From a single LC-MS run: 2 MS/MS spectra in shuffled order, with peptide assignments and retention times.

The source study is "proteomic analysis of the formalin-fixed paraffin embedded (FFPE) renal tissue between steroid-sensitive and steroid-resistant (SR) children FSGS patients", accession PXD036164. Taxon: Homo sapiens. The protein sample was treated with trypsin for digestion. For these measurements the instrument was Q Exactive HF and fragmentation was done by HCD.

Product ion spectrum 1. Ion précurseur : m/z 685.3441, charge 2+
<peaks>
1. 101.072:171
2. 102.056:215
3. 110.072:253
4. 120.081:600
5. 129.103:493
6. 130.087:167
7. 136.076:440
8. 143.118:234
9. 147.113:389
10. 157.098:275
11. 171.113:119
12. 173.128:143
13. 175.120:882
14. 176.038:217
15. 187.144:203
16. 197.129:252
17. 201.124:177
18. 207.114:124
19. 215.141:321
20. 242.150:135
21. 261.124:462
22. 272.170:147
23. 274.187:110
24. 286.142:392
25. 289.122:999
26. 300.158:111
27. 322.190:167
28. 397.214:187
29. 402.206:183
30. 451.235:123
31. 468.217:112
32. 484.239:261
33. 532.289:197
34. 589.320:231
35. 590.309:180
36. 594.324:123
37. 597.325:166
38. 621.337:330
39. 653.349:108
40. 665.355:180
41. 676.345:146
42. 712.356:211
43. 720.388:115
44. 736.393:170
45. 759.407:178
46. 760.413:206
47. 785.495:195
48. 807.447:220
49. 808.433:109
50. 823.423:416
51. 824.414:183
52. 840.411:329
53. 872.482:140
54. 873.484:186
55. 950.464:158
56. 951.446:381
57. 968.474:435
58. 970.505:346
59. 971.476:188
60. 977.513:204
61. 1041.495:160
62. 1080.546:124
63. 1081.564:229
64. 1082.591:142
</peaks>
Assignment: [Formyl]-M[Oxidation]LLQQDLSSYK (0.90)
Annotated peaks: 101.072 [imm. Q], 129.103 [y1-H2O], 130.087 [y1-NH3], 136.076 [imm. Y], 147.113 [y1], 176.038 [b1], 261.124 [a2], 289.122 [b2], 397.214 [y3], 402.206 [b3], 484.239 [y4], 594.324 [b5-CH4SO], 597.325 [y5], 712.356 [y6], 840.411 [y7], 950.464 [y8-H2O], 951.446 [y8-NH3], 968.474 [y8], 1081.564 [y9]
Eluted at 39.0 min

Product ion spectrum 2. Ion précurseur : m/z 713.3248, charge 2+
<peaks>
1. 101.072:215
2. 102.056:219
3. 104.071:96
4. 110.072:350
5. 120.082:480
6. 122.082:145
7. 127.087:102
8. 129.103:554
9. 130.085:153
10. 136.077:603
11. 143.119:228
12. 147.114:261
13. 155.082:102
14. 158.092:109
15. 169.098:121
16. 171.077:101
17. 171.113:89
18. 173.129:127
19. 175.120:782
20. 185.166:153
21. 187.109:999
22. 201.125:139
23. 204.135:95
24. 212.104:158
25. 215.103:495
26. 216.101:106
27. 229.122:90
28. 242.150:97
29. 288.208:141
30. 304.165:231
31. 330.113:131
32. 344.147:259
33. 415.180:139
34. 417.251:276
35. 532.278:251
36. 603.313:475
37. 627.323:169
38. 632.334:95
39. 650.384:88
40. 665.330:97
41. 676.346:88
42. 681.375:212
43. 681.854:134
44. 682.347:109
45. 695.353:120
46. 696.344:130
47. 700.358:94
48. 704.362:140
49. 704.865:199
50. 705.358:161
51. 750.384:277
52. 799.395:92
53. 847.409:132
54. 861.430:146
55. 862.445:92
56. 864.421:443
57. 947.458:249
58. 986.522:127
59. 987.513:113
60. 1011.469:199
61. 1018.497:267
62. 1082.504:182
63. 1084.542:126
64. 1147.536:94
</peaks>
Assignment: N[Deamidated]VEAM[Oxidation]NFADIER (0.99)
Annotated peaks: 102.056 [imm. E], 120.082 [imm. F], 158.092 [y1-NH3], 175.120 [y1], 187.109 [a2], 201.125 [internal VE-CO], 215.103 [b2], 229.122 [internal VE], 304.165 [y2], 344.147 [b3], 415.180 [b4], 417.251 [y3], 532.278 [y4], 603.313 [y5], 750.384 [y6], 847.409 [y7-NH3], 864.421 [y7], 1011.469 [y8], 1018.497 [y9-CH4SO], 1082.504 [y9]
Eluted at 25.4 min